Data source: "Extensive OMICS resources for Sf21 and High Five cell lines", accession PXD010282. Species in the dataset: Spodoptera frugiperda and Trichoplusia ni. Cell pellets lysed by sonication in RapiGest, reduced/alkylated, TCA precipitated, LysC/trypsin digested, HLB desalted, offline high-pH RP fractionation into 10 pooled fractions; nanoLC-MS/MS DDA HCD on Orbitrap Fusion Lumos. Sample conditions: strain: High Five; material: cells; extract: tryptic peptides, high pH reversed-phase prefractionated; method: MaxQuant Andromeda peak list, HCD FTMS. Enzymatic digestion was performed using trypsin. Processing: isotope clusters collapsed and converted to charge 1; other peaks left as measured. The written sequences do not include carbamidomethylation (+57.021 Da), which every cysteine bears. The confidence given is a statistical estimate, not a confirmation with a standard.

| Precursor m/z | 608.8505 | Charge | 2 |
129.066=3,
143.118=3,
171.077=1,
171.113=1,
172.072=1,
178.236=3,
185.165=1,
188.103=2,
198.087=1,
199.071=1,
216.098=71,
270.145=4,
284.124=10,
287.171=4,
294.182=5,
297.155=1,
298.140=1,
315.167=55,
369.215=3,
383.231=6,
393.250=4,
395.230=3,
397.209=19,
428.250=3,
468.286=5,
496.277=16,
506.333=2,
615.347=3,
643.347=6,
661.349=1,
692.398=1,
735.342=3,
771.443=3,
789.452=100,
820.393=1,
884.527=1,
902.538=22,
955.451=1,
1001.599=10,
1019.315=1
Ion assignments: y2 +FK (294.182); y3 +V (393.250); y4 +L (506.333); y6 +GE (692.398); y7 +P (789.452); y7++ (395.230); y8 +I (902.538); y9 +V (1001.599); b2 +TN (216.098); b3 +V (315.167); b4 +I (428.250); y7-H2O (771.443); y8-H2O (884.527); b2-H2O (198.087); b2-NH3 (199.071); b3-H2O (297.155); b3-NH3 (298.140); a2 (188.103); a3 (287.171); PGE internal (284.124); IPGE internal (397.209); PGELV internal (496.277); PGELVF internal (643.347)
Best hit: TNVIPGELVFK [99%]
Modified residues: none
Elemental formula: C57H93N13O16
Monoisotopic mass: 1215.6863 Da
Precursor mass error: +0.1 ppm
Explained intensity: 89%
Backbone bonds with an ion: 7 of 10
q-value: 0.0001
Residues the ladder does not order: T1-N2, G6-E7, F10-K11